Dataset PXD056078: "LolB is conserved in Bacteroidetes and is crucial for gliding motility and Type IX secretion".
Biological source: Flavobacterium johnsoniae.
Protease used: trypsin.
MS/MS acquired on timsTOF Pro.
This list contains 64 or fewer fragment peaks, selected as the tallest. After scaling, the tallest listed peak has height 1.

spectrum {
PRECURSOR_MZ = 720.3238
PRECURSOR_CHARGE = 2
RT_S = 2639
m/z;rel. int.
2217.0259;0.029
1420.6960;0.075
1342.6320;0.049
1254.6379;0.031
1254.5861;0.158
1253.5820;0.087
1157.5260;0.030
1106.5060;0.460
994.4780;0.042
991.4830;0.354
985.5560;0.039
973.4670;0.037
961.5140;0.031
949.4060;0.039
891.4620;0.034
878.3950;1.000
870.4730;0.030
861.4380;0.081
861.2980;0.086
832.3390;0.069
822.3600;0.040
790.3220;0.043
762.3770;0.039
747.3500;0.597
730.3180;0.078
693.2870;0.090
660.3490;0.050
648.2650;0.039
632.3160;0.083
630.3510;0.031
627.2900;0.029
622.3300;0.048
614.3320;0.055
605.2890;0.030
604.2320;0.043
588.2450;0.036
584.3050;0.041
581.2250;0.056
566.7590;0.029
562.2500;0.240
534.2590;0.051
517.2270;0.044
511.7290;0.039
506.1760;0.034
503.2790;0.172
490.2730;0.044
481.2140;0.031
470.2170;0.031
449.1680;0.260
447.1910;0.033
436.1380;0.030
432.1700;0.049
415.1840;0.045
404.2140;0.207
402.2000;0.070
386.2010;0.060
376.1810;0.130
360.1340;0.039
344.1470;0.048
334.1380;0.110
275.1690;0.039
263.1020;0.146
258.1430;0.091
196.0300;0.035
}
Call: DAFDLMDEVEQK
Confidence: firm
Modified residues: none; Intensity explained: 68%; Bonds covered: 9 of 11; Observed mass: 1438.633 Da
Peak identities:
258.14  y_2-NH3+
263.10  internal FD
275.17  y_2+
334.14  b_3+
344.15  internal DEV
386.20  y_3-H2O+
404.21  y_3+
449.17  b_4+
503.28  y_4+
534.26  a_5+
562.25  b_5+
627.29  y_10++
632.32  y_5+
693.29  b_6+
730.32  y_6-NH3+
747.35  y_6+
790.32  b_7-H2O+
878.40  y_7+
973.47  y_8-H2O+
991.48  y_8+
1106.51  y_9+
1253.58  y_10+